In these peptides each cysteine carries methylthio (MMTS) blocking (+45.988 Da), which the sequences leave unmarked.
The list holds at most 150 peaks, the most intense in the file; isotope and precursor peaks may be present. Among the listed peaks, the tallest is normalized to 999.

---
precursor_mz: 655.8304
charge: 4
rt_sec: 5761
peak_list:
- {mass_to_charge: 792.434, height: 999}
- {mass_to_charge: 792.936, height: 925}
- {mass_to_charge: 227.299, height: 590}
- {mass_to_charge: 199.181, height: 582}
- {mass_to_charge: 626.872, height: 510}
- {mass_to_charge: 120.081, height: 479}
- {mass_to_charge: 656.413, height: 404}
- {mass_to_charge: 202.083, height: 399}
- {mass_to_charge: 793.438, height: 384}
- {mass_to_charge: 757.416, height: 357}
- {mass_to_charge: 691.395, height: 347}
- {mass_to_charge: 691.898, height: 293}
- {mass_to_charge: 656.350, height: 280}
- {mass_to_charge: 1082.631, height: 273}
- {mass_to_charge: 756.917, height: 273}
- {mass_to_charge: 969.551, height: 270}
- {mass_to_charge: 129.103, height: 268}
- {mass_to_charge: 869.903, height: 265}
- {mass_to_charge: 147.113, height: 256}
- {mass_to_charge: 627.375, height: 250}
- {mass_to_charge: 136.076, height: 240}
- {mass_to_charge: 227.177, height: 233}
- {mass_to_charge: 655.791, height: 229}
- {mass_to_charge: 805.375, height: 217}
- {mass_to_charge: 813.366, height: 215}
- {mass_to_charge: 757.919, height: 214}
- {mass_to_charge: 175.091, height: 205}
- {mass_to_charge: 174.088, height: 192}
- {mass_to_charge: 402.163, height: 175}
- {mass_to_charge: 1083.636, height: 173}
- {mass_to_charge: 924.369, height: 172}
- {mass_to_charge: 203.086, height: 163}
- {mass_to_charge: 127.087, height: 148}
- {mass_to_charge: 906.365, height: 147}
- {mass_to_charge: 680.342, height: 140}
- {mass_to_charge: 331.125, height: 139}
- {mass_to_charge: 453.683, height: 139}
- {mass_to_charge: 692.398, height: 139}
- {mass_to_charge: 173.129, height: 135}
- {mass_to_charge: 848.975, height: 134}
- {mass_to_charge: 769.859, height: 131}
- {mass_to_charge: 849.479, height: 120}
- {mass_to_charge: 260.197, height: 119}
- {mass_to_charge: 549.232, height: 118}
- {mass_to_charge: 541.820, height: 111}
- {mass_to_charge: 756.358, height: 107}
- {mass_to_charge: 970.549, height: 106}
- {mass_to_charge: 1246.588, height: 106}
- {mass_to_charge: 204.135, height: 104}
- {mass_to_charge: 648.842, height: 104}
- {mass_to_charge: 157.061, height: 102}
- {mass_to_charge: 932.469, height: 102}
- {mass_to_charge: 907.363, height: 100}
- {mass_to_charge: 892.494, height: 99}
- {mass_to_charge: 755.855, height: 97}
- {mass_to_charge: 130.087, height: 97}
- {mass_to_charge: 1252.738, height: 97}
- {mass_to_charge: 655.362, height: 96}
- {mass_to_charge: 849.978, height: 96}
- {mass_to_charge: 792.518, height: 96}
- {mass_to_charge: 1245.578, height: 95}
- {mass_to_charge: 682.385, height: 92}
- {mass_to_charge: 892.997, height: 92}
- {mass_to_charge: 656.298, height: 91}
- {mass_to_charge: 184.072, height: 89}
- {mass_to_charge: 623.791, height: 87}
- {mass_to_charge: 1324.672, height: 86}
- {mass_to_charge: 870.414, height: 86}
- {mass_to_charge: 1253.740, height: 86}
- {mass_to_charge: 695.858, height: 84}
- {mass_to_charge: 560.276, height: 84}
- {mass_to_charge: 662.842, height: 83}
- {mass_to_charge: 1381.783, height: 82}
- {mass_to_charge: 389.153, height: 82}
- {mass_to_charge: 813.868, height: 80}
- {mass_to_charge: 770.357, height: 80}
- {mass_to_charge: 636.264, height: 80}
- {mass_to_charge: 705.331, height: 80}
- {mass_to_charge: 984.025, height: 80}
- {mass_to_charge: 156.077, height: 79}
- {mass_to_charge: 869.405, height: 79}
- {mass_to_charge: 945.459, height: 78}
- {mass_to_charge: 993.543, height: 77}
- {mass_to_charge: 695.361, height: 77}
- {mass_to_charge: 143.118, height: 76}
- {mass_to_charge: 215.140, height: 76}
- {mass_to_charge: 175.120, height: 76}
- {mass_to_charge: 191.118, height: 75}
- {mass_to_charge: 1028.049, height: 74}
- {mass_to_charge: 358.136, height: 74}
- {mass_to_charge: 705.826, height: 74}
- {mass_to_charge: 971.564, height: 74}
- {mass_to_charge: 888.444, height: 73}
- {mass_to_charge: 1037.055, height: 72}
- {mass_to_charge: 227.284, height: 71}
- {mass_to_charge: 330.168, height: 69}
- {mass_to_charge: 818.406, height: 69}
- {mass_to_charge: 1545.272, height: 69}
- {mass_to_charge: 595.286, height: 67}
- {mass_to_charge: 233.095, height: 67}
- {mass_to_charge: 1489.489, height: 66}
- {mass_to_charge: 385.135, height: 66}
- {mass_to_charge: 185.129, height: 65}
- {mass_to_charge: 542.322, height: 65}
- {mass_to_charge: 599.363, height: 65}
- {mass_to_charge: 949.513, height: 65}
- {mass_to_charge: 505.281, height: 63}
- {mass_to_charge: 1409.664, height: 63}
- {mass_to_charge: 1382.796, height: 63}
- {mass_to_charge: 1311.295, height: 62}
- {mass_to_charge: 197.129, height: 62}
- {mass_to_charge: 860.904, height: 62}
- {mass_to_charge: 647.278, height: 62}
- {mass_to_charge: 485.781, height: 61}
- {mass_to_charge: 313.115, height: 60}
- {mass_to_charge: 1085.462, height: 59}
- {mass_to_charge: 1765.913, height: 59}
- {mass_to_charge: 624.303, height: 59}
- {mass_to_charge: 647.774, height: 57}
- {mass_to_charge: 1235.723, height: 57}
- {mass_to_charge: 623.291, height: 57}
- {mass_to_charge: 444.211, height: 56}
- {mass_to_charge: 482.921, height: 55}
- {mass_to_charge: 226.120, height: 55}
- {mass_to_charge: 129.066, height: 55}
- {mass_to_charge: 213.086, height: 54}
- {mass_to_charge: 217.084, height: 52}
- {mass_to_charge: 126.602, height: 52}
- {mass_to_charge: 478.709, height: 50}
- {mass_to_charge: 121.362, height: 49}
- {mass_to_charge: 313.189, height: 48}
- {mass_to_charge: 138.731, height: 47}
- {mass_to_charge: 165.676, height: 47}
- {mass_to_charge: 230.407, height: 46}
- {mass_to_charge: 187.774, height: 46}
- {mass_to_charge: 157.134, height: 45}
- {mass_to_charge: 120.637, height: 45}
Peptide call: NSEAFSSNSIAMEGILSELRSHIK, 0.99
Chemical formula: C111H182N32O39S | Theoretical neutral mass: 2619.2963 Da | Bonds covered: 16 of 23 | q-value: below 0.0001 | Precursor neutral mass: 2619.292 Da
Identified fragments:
147.113	y1
260.197	y2
969.551	y8
1082.631	y9
541.820	y9++
1252.738	y11
626.872	y11++
1381.783	y12
691.395	y12++
756.917	y13++
792.434	y14++
848.975	y15++
892.494	y16++
949.513	y17++
202.083	b2
331.125	b3
402.163	b4
549.232	b5
636.264	b6
924.369	b9
129.103	y1-H2O
130.087	y1-NH3
1235.723	y11-NH3
682.385	y12-H2O++
984.025	y18-H2O++
184.072	b2-H2O
313.115	b3-H2O
385.135	b4-NH3
906.365	b9-H2O
174.088	a2
157.134	IA-CO internal
175.091	AM-CO internal
185.129	IA internal
199.181	IL-CO internal
203.086	AM internal
217.084	SE internal
227.177	IL internal
330.168	LSE internal
389.153	AMEG internal
120.081	Imm-F
542.322	y9++ 13C
627.375	y11++ 13C
691.898	y12++ 13C
692.398	y12++ 13C2
757.416	y13++ 13C
757.919	y13++ 13C2
792.936	y14++ 13C
793.438	y14++ 13C2
849.479	y15++ 13C
849.978	y15++ 13C2
892.997	y16++ 13C
907.363	b9-H2O 13C
970.549	y8 13C
1083.636	y9 13C
1253.740	y11 13C
1382.796	y12 13C

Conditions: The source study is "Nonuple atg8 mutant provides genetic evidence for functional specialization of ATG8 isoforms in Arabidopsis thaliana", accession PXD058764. The sample comes from Arabidopsis thaliana. Recorded for this sample: strain: Col-0; material: seedlings, 7-day-old; extract: streptavidin pull-down of biotinylated proteins, on-bead trypsin digest. Protease: trypsin. Note that the data were acquired on Orbitrap Exploris 480 with HCD fragmentation.